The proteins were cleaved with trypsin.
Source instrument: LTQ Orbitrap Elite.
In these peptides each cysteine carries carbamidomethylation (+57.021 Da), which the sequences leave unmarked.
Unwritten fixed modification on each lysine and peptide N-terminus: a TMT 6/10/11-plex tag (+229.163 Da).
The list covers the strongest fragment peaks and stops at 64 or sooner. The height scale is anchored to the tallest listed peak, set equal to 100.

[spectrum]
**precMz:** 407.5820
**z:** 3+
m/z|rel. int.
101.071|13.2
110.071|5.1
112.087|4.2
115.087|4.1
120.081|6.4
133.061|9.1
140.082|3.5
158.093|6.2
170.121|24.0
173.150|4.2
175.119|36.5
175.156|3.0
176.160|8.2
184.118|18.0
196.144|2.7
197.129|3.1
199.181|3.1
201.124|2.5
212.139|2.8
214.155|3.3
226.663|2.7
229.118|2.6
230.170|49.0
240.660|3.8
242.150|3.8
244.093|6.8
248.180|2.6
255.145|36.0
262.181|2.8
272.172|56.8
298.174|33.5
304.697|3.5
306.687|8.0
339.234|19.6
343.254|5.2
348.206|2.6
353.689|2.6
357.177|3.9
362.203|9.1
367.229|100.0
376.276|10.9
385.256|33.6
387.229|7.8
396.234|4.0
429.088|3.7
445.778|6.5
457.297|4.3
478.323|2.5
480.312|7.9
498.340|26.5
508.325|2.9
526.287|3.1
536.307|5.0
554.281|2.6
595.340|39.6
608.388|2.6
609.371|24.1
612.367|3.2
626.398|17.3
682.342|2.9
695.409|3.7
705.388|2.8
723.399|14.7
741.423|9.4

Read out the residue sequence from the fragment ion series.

Neutral precursor mass: 1219.724 Da, from m/z 407.5820 at charge 3+.

Starting from water plus a proton (19.018), the y series reads from the C-terminus:
y1 175.119: +156.101 = R
y2 272.172: +97.053 = P
y3 385.256: +113.084 = L/I
y4 498.340: +113.084 = L/I
y5 626.398: +128.058 = Q
y6 741.423: +115.025 = D
Between the last y ion and the whole peptide (MH+): 479.31 = maybe H + L/I, after taking off the terminal +229.16; order not shown

b ladder (N-terminus first), start = proton (1.007):
b1 367.229: +366.222 = H with the terminal +229.16
b2 480.312: +113.083 = L/I
b3 595.340: +115.028 = D
b4 723.399: +128.059 = Q

matched_peptide = HLDQIIPR; calculated_mass = 1219.724 Da. The ladders do not distinguish L from I.

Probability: 99%
Marked peaks: 175.119 (y1); 272.172 (y2); 385.256 (y3); 498.340 (y4); 626.398 (y5); 741.423 (y6); 367.229 (b1); 184.118 (b1++); 480.312 (b2); 240.660 (b2++); 595.340 (b3); 298.174 (b3++); 723.399 (b4); 362.203 (b4++); 158.093 (y1-NH3); 255.145 (y2-NH3); 609.371 (y5-NH3); 705.388 (b4-H2O); 353.689 (b4-NH3++); 339.234 (a1); 695.409 (a4); 201.124 (internal LD-CO); 214.155 (internal QI-CO); 229.118 (internal LD); 242.150 (internal QI); 244.093 (internal DQ); 357.177 (internal LDQ); 101.071 (imm(Q)); 110.071 (imm(H)); 112.087 (imm(R-NH3)); 230.170 (cleaved tag)